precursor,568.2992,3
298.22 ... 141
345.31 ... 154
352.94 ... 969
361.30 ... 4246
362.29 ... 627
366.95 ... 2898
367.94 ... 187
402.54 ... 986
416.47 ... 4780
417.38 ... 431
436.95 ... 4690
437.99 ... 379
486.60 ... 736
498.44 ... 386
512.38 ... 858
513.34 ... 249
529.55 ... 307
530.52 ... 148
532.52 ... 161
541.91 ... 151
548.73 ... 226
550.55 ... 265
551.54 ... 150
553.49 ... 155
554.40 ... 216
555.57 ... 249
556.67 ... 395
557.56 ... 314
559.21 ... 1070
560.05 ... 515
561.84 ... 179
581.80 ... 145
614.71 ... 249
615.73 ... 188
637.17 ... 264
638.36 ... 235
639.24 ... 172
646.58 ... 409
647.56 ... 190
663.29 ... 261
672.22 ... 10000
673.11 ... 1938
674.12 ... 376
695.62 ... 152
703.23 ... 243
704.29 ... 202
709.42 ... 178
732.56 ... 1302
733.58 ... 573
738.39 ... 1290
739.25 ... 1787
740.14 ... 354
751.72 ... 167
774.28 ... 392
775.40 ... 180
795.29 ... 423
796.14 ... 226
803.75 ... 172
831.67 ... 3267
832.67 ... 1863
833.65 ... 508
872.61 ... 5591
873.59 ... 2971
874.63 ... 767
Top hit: RPPFPHVPEAVDWR, 0.99
Modifications: none | Chemical formula: C80H115N23O19 | Calculated monoisotopic mass: 1701.8740 Da
Fragment matches:
361.30: y2
362.29: y2 isotope
366.95: b6 2+
416.47: b7 2+
436.95: y7 2+
486.60: y8 2+
498.44: b4
529.55: b9 2+
614.71: b11 2+
646.58: y5
647.56: y5 isotope
672.22: b12 2+
732.56: b6
733.58: b6 isotope
774.28: y13 2+
831.67: b7
832.67: b7 isotope
872.61: y7
873.59: y7 isotope

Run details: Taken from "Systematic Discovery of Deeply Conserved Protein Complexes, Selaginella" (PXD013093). The biological material was derived from Selaginella moellendorffii. Sample details: run type: fraction series; material: green tissue; extract: native protein extract, size exclusion chromatography; fraction: SEC fraction 26. Digestion protease: trypsin. Note that the instrument was Orbitrap Fusion Lumos. Low-resolution MS/MS; allow 0.5 m/z on fragment masses.